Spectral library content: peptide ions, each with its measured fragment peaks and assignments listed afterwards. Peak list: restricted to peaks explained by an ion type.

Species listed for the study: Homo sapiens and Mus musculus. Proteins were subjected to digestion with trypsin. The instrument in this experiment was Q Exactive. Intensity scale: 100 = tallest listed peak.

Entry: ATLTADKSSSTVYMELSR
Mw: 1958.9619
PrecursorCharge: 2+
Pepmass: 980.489
Mz: [173.091,175.118,215.138,244.128,262.150,268.164,369.212,387.223,401.203,416.216,440.249,504.275,555.275,573.288,694.347,787.374,788.413,798.377,837.899,894.444,897.435,962.473,971.483,998.501,1085.530,1172.559,1259.591,1387.687,1502.711,1573.758,1674.789]
int: [15,18,12,11,10,33,17,18,11,10,18,9,12,12,16,11,16,28,26,30,13,14,35,18,18,53,100,36,43,29,19]
ann: ["b2+","y1+","internal TL","internal DK","y2+","b3-H2O+","b4-H2O+","b4+","internal LTAD","internal TADK","b5-H2O+","y4+","b6-H2O+","b6+","y12++","y14++","b8+","y6+","y15++","y16++","y7+","b10+","precursor-H2O++","y8+","y9+","y10+","y11+","y12+","y13+","y14+","y15+"]
Conf.: confident, 99%

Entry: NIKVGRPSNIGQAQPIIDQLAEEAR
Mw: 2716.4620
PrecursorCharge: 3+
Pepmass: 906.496
Mz: [200.139,211.143,228.133,246.155,375.197,439.253,455.297,504.239,540.318,575.276,624.344,627.836,632.857,659.863,668.375,682.861,688.359,723.895,732.405,780.934,799.388,816.418,837.475,894.015,900.821,931.444,1044.528,1079.631,1132.086,1132.593,1136.658,1157.613,1181.626,1237.149,1254.665,1264.706,1307.755,1335.746,1365.706,1382.721,1435.808,1453.759,1463.802]
int: [30,6,10,7,4,3,6,4,3,10,3,23,11,4,18,6,6,9,38,5,3,14,6,3,6,23,27,4,7,12,4,9,11,3,100,6,3,9,4,7,4,7,20]
ann: ["a2+","internal PI","b2+","y2+","y3+","internal PIID","b4+","y4+","b10++","y5+","b12-NH3++","y11++","b12++","b13-NH3++","b13++","y12-H2O++","y6+","b14-NH3++","b14++","b15++","y7-NH3+","y7+","b16++","b17++","precursor-NH3+++","y8+","y9+","b10+","y21++","y21++ 13C","b11+","y10+","y22++","y23-NH3++","y11+","b12+","a13+","b13+","y12-NH3+","y12+","a14+","y13+","b14+"]
Conf.: confident, 99%

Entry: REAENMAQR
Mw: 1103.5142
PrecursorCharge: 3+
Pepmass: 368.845
Mz: [84.045,87.056,101.071,102.055,104.053,112.087,175.119,269.125,286.150,303.178,329.190,357.186,374.214,486.231,505.252,572.277,583.243,600.270,619.298,731.305]
int: [32,21,8,39,59,7,43,12,21,54,11,34,100,29,19,13,7,59,7,8]
ann: ["imm. E-H2O","imm. N","imm. Q","imm. E","imm. M","imm. R-NH3","y1+","b2-NH3+","b2+","y2+","a3+","b3+","y3+","b4+","y4+","a5+","b5-NH3+","b5+","y5+","b6+"]
Conf.: confident, 99%

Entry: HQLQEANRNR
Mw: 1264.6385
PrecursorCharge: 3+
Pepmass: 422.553
Mz: [101.071,102.055,110.071,112.087,157.108,175.119,249.098,266.124,289.162,379.203,416.881,444.227,489.243,500.767,555.788,556.286,564.795,742.353]
int: [35,7,100,14,6,22,9,16,7,8,11,5,9,42,11,16,59,6]
ann: ["imm. Q","imm. E","imm. H","imm. R-NH3","y1-H2O+","y1+","b2-NH3+","b2+","y2+","b3+","precursor-NH3+++","y7++","b8++","y8++","y9-H2O++","y9-NH3++","y9++","y6-NH3+"]
Conf.: confident, 98%

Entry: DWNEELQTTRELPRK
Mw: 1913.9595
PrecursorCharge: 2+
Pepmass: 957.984
Mz: [274.118,302.111,383.239,400.267,513.348,621.371,685.884,884.934,891.958,900.473,900.972,948.981,949.474,1402.619,1403.625,1515.690,1516.699]
int: [6,5,7,10,14,9,9,18,10,55,100,16,58,8,9,6,8]
ann: ["a2+","b2+","y3-NH3+","y3+","y4+","y10++","y11++","b14++","y14-NH3++","y14++","y14++ 13C","precursor-H2O++","precursor-NH3++","b11+","b11+ 13C","b12+","b12+ 13C"]
Conf.: confident, 99%